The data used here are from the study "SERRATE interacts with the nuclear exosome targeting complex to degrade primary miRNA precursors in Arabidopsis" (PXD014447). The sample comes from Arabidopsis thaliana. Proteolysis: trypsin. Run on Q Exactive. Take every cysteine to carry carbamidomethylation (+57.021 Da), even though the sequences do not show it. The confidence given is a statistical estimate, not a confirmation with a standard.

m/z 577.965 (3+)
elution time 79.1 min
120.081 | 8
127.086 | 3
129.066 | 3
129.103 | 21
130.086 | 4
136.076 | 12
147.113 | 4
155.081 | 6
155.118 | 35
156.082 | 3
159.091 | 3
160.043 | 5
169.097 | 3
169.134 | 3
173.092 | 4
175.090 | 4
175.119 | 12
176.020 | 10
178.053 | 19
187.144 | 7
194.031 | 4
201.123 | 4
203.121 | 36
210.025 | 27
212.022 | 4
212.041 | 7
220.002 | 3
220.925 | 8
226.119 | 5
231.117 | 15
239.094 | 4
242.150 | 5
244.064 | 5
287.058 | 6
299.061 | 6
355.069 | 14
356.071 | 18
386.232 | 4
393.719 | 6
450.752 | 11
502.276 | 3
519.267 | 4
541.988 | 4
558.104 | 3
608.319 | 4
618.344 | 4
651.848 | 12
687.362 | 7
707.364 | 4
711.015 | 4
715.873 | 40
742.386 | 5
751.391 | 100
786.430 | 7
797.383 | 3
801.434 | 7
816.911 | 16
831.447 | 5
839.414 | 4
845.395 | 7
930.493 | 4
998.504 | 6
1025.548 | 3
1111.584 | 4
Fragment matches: 175.119: y1 +R | 502.276: y4 +QAQ | 386.232: y6²⁺ +IR | 450.752: y7²⁺ +E | 651.848: y11²⁺ | 687.362: y12²⁺ +A | 715.873: y13²⁺ +G | 751.391: y14²⁺ +A | 816.911: y15²⁺ +M | 231.117: b2 +VM | 998.504: y8-NH3 | 1111.584: y9-NH3 | 707.364: y13-NH3²⁺ | 742.386: y14-H2O²⁺ | 203.121: a2 | 129.066: internal AG | 201.123: internal SL
Ranking:
  VMAGASSLDEIRQAQR - very high
Mods: none | Calculated monoisotopic mass: 1730.8734 Da | Share of listed intensity explained: 45% | Backbone bonds with an ion: 9 of 15 | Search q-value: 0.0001 | Observed mass: 1730.873 Da